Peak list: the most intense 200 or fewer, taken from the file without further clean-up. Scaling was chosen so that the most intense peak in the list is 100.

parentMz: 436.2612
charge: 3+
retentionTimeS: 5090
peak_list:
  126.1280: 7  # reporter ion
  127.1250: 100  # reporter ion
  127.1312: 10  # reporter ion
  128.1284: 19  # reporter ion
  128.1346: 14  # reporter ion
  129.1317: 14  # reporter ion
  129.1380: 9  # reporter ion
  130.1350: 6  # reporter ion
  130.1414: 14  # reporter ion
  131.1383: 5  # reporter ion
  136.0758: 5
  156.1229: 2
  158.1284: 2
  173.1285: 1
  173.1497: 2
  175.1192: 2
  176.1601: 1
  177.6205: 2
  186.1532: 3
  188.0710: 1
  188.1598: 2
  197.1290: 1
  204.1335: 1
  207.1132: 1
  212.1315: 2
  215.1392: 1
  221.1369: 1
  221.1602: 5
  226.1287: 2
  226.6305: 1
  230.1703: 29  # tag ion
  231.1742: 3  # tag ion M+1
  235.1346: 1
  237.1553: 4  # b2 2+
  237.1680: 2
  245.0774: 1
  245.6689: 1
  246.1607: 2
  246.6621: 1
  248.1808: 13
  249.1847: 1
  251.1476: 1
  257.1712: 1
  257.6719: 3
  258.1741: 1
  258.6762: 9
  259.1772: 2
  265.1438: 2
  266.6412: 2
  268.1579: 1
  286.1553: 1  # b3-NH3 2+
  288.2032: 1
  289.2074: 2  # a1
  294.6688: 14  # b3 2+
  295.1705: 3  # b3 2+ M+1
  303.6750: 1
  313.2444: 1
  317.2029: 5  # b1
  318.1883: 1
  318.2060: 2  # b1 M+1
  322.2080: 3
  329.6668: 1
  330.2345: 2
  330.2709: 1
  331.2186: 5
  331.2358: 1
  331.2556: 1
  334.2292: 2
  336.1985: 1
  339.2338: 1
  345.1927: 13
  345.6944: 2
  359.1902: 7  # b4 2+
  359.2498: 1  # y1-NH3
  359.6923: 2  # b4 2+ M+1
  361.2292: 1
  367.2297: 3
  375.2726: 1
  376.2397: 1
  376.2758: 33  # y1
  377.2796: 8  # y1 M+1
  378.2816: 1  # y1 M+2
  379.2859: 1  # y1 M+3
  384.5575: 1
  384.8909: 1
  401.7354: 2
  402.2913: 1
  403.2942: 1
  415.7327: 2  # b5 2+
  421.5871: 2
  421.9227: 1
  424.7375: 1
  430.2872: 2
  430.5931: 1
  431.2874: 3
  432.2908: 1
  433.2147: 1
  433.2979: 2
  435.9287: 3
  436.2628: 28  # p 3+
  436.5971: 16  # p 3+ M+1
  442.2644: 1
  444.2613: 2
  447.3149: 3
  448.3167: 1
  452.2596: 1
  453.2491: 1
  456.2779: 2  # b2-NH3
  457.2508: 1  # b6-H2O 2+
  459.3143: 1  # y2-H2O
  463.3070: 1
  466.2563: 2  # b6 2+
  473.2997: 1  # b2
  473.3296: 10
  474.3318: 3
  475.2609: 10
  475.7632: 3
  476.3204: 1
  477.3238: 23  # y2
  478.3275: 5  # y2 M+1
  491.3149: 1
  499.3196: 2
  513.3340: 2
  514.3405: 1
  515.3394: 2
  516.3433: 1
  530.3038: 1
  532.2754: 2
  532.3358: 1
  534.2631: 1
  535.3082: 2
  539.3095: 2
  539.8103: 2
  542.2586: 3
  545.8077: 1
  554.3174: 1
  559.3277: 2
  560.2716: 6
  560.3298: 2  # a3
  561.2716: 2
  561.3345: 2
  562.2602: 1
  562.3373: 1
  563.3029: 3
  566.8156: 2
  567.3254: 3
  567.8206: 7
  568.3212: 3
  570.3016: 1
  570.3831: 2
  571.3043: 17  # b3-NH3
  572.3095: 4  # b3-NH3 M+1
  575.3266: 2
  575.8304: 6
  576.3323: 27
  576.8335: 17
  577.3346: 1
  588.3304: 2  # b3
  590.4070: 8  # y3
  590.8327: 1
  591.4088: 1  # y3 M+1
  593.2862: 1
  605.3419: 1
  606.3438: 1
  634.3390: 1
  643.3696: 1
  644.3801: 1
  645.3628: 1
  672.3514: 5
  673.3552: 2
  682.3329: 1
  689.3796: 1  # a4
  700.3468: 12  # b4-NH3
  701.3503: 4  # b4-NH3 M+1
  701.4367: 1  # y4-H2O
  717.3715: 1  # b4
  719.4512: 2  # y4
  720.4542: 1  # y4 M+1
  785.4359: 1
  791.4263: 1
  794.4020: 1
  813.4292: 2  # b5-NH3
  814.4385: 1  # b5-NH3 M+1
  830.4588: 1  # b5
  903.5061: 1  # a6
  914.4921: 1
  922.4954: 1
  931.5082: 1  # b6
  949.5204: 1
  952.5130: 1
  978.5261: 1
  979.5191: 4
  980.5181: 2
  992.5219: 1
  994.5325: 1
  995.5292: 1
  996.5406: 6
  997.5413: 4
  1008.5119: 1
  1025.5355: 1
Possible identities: {"[TMT6plex]-SRDELTK[TMT6plex]": 0.99}
Modifications: a TMT 6/10/11-plex tag on the N-terminus and a TMT 6/10/11-plex tag on K7
Calculated monoisotopic mass: 1305.7658 Da
Mass error: -3.1 ppm
Explained intensity: 59%
Backbone bonds with an ion: 6 of 6
Precursor neutral mass: 1305.762 Da
Peptide ends: one end was not made by the enzyme

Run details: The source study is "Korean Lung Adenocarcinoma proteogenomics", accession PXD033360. Source organism: Homo sapiens. Conditions of this sample: material: lung tissue; clinical group: never-smoker lung adenocarcinoma without EGFR or ALK alteration; extract: tryptic peptides, high-pH reversed-phase fraction, global proteome; fraction: 7. Proteolysis was carried out with trypsin. Tandem mass spectra were obtained on Q Exactive by means of HCD fragmentation.